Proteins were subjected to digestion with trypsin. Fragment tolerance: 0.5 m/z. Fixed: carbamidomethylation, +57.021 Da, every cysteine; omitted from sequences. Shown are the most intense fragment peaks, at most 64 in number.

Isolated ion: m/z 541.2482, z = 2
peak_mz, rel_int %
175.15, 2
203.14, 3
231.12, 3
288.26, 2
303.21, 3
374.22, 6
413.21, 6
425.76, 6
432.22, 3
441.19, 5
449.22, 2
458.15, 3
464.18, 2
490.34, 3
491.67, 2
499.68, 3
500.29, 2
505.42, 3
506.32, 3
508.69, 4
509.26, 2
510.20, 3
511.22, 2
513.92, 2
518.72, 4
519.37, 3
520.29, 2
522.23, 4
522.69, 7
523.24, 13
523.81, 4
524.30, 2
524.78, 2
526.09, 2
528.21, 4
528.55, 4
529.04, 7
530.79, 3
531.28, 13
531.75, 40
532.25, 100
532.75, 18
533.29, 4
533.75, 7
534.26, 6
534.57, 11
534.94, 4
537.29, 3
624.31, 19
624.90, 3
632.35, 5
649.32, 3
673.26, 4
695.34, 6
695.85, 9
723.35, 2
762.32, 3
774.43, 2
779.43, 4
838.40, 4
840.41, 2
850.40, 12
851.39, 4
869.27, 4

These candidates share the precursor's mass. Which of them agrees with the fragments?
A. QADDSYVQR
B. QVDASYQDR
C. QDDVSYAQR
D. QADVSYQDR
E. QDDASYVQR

The peptide is QDDVSYAQR (C). The number of matched b and y ions is 3 for A, 1 for B, 9 for C, 1 for D and 5 for E.

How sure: 99%
Fragment annotation:
532.25	precursor-H2O++
624.31	y5+
374.22	y3+
441.19	b4-NH3+
528.21	b5-NH3+
838.40	y7+
779.43	b7+
303.21	y2+
458.15	b4+
762.32	b7-NH3+
537.29	y4+
723.35	y6+
175.15	y1+